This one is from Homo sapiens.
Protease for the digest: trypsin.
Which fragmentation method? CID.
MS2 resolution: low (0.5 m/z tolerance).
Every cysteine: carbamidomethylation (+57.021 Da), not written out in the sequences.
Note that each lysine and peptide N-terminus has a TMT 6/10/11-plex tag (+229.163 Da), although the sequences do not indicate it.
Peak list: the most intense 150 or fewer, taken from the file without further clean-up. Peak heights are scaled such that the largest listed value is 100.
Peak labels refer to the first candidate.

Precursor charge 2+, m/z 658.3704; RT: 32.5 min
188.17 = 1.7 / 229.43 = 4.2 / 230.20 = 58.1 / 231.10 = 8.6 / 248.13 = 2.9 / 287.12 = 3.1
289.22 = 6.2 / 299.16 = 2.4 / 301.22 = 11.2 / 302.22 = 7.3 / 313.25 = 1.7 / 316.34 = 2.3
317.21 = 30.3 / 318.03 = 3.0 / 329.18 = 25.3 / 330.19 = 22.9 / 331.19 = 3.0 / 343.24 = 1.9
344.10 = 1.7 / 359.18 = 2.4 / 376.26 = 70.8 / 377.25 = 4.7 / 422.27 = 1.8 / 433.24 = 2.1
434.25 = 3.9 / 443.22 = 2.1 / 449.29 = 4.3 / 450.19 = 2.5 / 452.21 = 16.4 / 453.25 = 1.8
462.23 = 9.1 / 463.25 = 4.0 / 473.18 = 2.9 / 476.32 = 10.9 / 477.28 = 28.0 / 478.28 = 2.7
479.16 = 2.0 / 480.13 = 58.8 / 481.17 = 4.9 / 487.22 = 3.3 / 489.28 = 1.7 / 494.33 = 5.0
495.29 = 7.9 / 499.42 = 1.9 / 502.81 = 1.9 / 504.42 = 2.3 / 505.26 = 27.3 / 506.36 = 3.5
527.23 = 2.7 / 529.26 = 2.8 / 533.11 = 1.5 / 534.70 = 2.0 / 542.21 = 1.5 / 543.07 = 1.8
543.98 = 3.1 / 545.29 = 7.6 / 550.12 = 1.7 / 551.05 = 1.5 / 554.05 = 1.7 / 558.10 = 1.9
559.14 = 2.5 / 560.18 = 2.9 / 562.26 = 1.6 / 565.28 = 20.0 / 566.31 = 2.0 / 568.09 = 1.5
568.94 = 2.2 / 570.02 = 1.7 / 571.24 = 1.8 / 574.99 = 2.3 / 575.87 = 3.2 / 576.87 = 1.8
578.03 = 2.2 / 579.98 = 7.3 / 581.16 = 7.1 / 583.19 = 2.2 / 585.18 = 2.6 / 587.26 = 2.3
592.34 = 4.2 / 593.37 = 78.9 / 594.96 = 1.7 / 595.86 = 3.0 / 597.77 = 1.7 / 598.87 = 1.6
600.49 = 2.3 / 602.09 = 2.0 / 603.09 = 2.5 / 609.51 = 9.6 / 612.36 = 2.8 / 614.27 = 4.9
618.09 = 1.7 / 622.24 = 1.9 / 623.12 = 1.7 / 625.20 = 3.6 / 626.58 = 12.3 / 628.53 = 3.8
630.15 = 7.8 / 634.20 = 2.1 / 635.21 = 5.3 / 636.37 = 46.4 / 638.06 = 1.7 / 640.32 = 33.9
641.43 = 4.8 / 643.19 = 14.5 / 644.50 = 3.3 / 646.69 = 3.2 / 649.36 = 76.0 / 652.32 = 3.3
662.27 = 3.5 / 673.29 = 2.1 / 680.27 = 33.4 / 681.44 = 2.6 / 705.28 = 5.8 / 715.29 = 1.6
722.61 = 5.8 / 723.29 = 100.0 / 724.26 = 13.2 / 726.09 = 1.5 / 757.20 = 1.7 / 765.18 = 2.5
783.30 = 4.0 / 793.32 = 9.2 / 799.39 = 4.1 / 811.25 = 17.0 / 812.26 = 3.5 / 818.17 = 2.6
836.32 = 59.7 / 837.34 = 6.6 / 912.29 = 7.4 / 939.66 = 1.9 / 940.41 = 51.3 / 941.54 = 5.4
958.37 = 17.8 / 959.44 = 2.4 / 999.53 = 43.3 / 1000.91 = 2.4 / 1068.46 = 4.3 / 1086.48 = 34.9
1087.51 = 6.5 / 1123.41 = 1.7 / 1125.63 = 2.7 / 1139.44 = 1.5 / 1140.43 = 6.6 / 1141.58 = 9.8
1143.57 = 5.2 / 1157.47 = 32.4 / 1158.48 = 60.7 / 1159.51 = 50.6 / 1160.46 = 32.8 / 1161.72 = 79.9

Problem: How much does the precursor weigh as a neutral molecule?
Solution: 1314.726 Da, the result of (m/z minus 1.00728) times 2.

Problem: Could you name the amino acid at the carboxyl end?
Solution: It is lysine (K).

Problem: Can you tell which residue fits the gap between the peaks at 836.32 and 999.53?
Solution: Delta = 163.21; match: tyrosine (Y) (residue mass 163.06).

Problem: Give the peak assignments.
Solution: 376.26 -> y1, 505.26 -> y2, 636.37 -> y3, 723.29 -> y4, 836.32 -> y5, 999.53 -> y6, 317.21 -> b1, 480.13 -> b2, 593.37 -> b3, 680.27 -> b4, 811.25 -> b5, 940.41 -> b6, 359.18 -> y1-NH3, 487.22 -> y2-H2O, 462.23 -> b2-H2O, 662.27 -> b4-H2O, 793.32 -> b5-H2O, 289.22 -> a1, 452.21 -> a2, 565.28 -> a3, 649.36 -> prec-H2O²⁺, 377.25 -> y1 13C, 481.17 -> b2 13C, 506.36 -> y2 13C, 681.44 -> b4 13C, 724.26 -> y4 13C, 812.26 -> b5 13C, 837.34 -> y5 13C, 941.54 -> b6 13C

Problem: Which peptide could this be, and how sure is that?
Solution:
  SYLSMEK: 0.99